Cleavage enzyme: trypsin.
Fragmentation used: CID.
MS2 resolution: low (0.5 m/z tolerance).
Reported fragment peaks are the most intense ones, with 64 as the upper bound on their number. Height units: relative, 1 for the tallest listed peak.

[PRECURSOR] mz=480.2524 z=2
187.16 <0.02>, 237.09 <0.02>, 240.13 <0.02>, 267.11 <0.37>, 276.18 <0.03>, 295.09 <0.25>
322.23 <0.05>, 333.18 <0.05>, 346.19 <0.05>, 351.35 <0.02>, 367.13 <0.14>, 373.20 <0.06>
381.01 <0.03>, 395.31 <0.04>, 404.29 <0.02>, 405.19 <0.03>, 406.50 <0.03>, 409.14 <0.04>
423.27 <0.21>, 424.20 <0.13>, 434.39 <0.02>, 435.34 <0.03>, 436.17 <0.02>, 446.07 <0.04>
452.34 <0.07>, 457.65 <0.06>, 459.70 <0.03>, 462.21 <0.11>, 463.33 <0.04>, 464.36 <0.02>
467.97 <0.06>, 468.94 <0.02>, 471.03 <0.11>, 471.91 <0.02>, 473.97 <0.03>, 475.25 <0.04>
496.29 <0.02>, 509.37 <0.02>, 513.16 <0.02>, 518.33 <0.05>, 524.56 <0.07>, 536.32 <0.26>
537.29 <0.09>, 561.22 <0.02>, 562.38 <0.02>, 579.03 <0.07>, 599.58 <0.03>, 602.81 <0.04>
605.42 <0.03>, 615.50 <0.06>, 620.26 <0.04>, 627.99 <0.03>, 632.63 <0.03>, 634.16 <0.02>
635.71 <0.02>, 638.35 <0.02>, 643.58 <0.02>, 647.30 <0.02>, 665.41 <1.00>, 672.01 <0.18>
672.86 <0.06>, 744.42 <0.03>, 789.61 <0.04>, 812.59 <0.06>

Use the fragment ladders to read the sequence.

Since the precursor at m/z 480.2524 has charge 2+, its neutral mass is 958.490 Da.

y ladder, starting at 19.018 for water plus a proton, read from the C-terminus:
y2 322.23: +303.21 = maybe F + R, or M(+15.99) + R; order not shown
y3 423.27: +101.04 = T
y4 536.32: +113.05 = L/I
y5 665.41: +129.09 = E
From the final y ion to the full peptide (MH+): 294.09 = maybe F + F, or F + M(+15.99), or M + Y, or M(+15.99) + M(+15.99); order not shown

b ladder, starting at 1.007 for a proton, read from the N-terminus:
b2 295.09: +294.08 = maybe F + F, or F + M(+15.99), or M + Y, or M(+15.99) + M(+15.99); order not shown
b3 424.20: +129.11 = E
b5 638.35: +214.15 = maybe D + V, or L/I + T; order not shown
From the last b ion to the whole peptide (MH+ - H2O): 303.14 = maybe F + R, or M(+15.99) + R; order not shown

That gives [gap 294.08]ELT[gap 303.21]; these steps do not settle the rest. Leu and Ile weigh the same, so both are written L.

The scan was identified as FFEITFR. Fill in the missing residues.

Gap 294.08 -> FF (294.137)
Gap 303.21 -> FR (303.170)
Total: 958.491 Da calculated, 958.490 Da from the precursor.

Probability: 99%
What each peak is: 267.11: a2 | 295.09: b2 | 322.23: y2 | 423.27: y3 | 424.20: b3 | 471.03: p-H2O++ | 518.33: y4-H2O | 536.32: y4 | 620.26: b5-H2O | 638.35: b5 | 665.41: y5